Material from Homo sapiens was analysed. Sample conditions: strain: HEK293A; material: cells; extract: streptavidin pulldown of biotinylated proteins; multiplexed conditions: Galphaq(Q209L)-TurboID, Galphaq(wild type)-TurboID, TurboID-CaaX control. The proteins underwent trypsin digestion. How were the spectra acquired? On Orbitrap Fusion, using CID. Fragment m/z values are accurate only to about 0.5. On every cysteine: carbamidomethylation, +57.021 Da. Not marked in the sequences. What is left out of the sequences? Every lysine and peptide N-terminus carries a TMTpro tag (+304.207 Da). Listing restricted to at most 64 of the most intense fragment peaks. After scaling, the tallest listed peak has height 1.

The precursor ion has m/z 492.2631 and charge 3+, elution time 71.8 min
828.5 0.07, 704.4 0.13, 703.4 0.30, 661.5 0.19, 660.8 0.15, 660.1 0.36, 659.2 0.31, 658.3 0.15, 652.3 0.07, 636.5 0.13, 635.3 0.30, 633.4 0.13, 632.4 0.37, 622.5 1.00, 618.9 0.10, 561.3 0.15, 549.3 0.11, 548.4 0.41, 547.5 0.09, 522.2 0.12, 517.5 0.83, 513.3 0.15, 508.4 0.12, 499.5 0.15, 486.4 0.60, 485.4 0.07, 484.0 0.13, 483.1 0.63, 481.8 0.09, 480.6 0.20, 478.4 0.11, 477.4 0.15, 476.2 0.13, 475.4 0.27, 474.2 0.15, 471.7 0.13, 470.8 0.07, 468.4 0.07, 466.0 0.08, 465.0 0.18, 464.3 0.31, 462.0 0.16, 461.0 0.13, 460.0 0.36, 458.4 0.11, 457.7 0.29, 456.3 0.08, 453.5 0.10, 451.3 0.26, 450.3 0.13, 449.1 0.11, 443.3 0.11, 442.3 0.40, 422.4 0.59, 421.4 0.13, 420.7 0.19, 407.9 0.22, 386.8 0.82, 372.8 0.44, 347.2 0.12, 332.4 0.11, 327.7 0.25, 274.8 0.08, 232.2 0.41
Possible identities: {"GCLHAATLN(+0.98)GR": "99%"}
Modified residues: deamidation on N9; Monoisotopic mass: 1473.7683 Da; Share of listed intensity explained: 44%; Backbone bonds with an ion: 8 of 10; Order not shown by the fragments: G1-C2, G10-R11
Fragment annotation:
828.5 0.07 "none", 704.4 0.13 "y7 iso1", 703.4 0.30 "y7", 661.5 0.19 "none", 660.8 0.15 "none", 660.1 0.36 "none", 659.2 0.31 "none", 658.3 0.15 "none", 652.3 0.07 "none", 636.5 0.13 "b3 iso1", 635.3 0.30 "b3", 633.4 0.13 "y6 iso1", 632.4 0.37 "y6", 622.5 1.00 "b9++", 618.9 0.10 "none", 561.3 0.15 "y5", 549.3 0.11 "none", 548.4 0.41 "none", 547.5 0.09 "none", 522.2 0.12 "b2", 517.5 0.83 "none", 513.3 0.15 "none", 508.4 0.12 "b7++", 499.5 0.15 "b7-H2O++", 486.4 0.60 "p-H2O+++", 485.4 0.07 "none", 484.0 0.13 "none", 483.1 0.63 "none", 481.8 0.09 "none", 480.6 0.20 "none", 478.4 0.11 "none", 477.4 0.15 "y9++", 476.2 0.13 "none", 475.4 0.27 "none", 474.2 0.15 "none", 471.7 0.13 "none", 470.8 0.07 "none", 468.4 0.07 "y9-H2O++", 466.0 0.08 "none", 465.0 0.18 "none", 464.3 0.31 "none", 462.0 0.16 "none", 461.0 0.13 "none", 460.0 0.36 "none", 458.4 0.11 "none", 457.7 0.29 "b6++", 456.3 0.08 "none", 453.5 0.10 "none", 451.3 0.26 "none", 450.3 0.13 "none", 449.1 0.11 "none", 443.3 0.11 "none", 442.3 0.40 "y4-H2O", 422.4 0.59 "b5++", 421.4 0.13 "none", 420.7 0.19 "y8++", 407.9 0.22 "none", 386.8 0.82 "b4++", 372.8 0.44 "none", 347.2 0.12 "y3", 332.4 0.11 "none", 327.7 0.25 "none", 274.8 0.08 "none", 232.2 0.41 "y2"